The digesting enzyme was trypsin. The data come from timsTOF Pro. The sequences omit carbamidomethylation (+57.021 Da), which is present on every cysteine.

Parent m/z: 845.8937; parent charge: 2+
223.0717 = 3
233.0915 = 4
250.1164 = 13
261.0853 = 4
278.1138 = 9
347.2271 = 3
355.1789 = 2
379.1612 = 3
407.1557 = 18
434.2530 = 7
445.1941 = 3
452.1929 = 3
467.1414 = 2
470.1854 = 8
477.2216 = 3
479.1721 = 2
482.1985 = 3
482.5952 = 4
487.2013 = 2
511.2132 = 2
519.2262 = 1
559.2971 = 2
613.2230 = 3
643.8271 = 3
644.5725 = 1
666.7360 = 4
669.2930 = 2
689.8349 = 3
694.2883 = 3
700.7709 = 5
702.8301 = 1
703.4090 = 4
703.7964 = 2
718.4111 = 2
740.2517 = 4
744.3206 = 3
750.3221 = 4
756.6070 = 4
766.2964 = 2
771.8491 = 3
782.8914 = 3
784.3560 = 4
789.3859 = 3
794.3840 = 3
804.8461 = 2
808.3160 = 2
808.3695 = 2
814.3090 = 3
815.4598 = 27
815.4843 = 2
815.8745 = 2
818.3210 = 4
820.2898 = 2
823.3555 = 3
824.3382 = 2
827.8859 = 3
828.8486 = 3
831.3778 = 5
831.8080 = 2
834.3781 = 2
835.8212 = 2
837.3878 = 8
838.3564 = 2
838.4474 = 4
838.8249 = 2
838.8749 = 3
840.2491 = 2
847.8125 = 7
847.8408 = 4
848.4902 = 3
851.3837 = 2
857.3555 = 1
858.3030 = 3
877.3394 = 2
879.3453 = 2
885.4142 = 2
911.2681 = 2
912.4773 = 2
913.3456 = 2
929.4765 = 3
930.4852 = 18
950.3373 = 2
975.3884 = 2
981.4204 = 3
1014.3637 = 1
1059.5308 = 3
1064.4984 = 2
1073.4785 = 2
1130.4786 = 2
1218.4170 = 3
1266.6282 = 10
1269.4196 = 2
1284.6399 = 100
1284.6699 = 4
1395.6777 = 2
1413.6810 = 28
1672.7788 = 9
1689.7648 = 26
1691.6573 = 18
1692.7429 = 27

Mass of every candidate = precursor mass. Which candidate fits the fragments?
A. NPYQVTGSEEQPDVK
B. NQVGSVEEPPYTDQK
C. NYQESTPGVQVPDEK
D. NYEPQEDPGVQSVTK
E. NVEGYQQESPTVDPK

D, which is NYEPQEDPGVQSVTK. b and y ions with a match: 0 for A, 0 for B, 2 for C, 9 for D and 0 for E.

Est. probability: 99%
Peak annotations:
y3	347.23
y7	718.41
y8	815.46
y9	930.49
y10	1059.53
y12	1284.64
y13	1413.68
b2	278.11
b3	407.16
y9-H2O	912.48
y12-H2O	1266.63
y13-H2O	1395.68
b2-NH3	261.09
a2	250.12
a3	379.16
precursor-NH3²⁺	837.39
PQED internal	470.19